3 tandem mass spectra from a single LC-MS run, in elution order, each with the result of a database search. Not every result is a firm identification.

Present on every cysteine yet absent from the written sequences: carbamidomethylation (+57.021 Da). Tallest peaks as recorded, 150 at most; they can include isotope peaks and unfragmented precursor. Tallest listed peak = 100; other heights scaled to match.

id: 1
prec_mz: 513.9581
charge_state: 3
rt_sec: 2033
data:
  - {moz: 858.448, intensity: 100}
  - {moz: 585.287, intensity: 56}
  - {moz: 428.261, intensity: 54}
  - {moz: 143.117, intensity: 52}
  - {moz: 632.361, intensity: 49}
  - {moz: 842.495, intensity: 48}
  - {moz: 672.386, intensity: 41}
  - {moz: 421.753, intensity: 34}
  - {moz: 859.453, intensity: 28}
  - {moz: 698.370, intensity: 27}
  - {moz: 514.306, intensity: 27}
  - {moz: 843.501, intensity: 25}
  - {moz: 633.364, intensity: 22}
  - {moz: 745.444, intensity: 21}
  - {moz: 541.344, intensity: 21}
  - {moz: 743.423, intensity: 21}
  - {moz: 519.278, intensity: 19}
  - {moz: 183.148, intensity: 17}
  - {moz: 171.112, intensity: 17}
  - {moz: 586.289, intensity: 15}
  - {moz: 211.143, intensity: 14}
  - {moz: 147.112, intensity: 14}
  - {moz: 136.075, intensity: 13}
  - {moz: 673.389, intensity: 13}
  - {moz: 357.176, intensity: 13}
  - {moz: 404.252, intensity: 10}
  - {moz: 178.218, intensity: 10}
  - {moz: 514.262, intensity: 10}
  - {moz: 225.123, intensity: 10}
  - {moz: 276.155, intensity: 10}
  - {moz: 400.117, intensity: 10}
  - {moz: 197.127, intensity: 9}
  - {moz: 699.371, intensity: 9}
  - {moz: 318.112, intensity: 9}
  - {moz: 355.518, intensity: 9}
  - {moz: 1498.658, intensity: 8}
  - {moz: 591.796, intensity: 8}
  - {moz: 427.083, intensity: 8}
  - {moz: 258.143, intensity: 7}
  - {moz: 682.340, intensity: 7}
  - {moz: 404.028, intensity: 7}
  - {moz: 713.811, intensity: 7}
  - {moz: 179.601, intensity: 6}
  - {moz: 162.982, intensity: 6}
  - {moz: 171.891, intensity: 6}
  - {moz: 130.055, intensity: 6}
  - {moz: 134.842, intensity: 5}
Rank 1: [+26.0157]-SKDVELPLLDKEK - 90%
Monoisotopic mass: 1538.8556 Da; Precursor mass error: -2.0 ppm; Explained intensity: 45%; Bond coverage: 9 of 12; Precursor neutral mass: 1538.852 Da; Order not shown by the fragments: S1-D3, V4-E5
Peak labels: 147.112 = y(1); 183.148 = internal LP-CO; 211.143 = internal LP; 225.123 = b(2)-NH3; 258.143 = y(2)-H2O; 276.155 = y(2); 357.176 = b(3); 404.252 = y(3); 421.753 = y(7)++; 519.278 = y(4); 585.287 = b(5); 586.289 = b(5) 13C; 632.361 = y(5); 633.364 = y(5) 13C; 698.370 = b(6); 699.371 = b(6) 13C; 745.444 = y(6); 842.495 = y(7); 843.501 = y(7) 13C

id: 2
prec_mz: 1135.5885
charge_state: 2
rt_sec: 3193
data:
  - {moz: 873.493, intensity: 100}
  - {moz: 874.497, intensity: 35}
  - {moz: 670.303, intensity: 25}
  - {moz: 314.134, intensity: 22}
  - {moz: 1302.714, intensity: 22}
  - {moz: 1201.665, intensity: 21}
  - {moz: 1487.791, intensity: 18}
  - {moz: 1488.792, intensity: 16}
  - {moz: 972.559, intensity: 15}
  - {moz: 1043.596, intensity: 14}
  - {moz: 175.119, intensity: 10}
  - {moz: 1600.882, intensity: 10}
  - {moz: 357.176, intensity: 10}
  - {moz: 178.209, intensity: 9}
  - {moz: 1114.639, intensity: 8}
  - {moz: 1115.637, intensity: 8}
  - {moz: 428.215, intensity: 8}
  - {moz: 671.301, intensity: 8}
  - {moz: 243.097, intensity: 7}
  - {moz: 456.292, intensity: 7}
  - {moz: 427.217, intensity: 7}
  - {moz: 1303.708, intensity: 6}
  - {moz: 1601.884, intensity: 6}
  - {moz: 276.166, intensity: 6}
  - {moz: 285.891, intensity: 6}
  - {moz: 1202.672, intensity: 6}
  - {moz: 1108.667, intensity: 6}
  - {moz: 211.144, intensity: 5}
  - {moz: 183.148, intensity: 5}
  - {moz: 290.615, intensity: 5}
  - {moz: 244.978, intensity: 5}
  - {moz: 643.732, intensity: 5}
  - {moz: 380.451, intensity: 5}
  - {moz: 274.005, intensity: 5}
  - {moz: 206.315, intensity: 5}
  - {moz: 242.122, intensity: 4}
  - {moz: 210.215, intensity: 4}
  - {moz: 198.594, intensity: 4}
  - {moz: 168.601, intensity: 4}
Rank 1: [+42.0106]-AEALNELGQTSAAVPFLNQVR - 85%
Formula: C99H160N28O33; Monoisotopic mass: 2269.1703 Da; Precursor mass error: -3.4 ppm; Explained intensity: 81%; Bond coverage: 12 of 20; Precursor neutral mass: 2269.162 Da; Order not shown by the fragments: A1-E2, N5-E6, G8-Q9, P15-V20
Peak labels: 175.119 = y(1); 243.097 = b(2); 314.134 = b(3); 357.176 = internal LNE; 427.217 = b(4); 428.215 = internal EALN; 670.303 = b(6); 671.301 = b(6) 13C; 873.493 = y(7); 874.497 = y(7) 13C; 972.559 = y(8); 1043.596 = y(9); 1114.639 = y(10); 1115.637 = y(10) 13C; 1201.665 = y(11); 1202.672 = y(11) 13C; 1302.714 = y(12); 1303.708 = y(12) 13C; 1487.791 = y(14); 1488.792 = y(14) 13C; 1600.882 = y(15); 1601.884 = y(15) 13C

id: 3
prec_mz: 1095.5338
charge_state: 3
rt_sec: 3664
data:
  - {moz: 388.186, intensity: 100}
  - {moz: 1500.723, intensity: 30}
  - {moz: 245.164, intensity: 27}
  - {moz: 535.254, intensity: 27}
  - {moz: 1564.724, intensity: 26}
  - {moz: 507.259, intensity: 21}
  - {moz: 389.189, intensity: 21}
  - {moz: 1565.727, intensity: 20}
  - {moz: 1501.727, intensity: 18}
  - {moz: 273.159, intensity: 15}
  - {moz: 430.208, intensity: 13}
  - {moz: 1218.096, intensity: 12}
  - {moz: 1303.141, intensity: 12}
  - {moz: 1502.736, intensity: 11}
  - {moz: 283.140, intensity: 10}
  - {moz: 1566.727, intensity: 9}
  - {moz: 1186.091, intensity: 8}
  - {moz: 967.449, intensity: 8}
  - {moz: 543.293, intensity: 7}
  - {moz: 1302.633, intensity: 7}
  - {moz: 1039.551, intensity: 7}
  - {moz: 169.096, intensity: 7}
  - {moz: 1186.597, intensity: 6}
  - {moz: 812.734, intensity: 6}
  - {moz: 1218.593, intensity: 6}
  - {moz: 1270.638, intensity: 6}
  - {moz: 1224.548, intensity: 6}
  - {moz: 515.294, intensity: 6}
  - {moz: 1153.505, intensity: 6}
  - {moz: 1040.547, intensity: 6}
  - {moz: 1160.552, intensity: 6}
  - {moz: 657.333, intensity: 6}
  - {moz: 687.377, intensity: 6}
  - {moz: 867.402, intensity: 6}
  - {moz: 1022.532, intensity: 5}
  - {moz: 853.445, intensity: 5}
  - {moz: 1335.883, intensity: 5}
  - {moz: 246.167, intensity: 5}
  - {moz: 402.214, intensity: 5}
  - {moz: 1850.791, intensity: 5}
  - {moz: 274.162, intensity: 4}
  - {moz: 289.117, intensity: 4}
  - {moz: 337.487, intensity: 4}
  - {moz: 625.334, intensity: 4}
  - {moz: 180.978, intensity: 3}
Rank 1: [+26.0157]-VFDFFPAPGQFINTLPAATAADTDETM[+15.9949]RAK - 40%
Precursor neutral mass: 3283.580 Da
Peak labels: 169.096 = internal PA; 245.164 = a(2); 246.167 = a(2) 13C; 273.159 = b(2); 274.162 = b(2) 13C; 283.140 = internal PGQ; 388.186 = b(3); 389.189 = b(3) 13C; 430.208 = internal PGQF; 507.259 = a(4); 535.254 = b(4); 543.293 = internal PGQFI; 657.333 = internal PGQFIN; 687.377 = y(6)-CH4SO; 967.449 = y(8); 1153.505 = y(10); 1160.552 = y(11)-CH4SO; 1186.091 = y(23)-CH4SO++; 1186.597 = y(23)-CH4SO++ 13C; 1218.096 = y(23)++; 1218.593 = y(23)++ 13C; 1224.548 = y(11); 1500.723 = y(15)-CH4SO; 1501.727 = y(15)-CH4SO 13C; 1502.736 = y(15)-CH4SO 13C2; 1564.724 = y(15); 1565.727 = y(15) 13C; 1566.727 = y(15) 13C2

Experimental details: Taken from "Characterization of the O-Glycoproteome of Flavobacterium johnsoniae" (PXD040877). Species: Flavobacterium johnsoniae UW101. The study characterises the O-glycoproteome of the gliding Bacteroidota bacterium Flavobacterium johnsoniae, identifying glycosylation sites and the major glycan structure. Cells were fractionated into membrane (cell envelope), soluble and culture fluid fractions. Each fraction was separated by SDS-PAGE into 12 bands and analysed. Sample details: strain: UW101; extract: SDS-PAGE gel bands, trypsin digest. Digested with trypsin. Measurements were performed with Orbitrap Fusion Lumos as the instrument.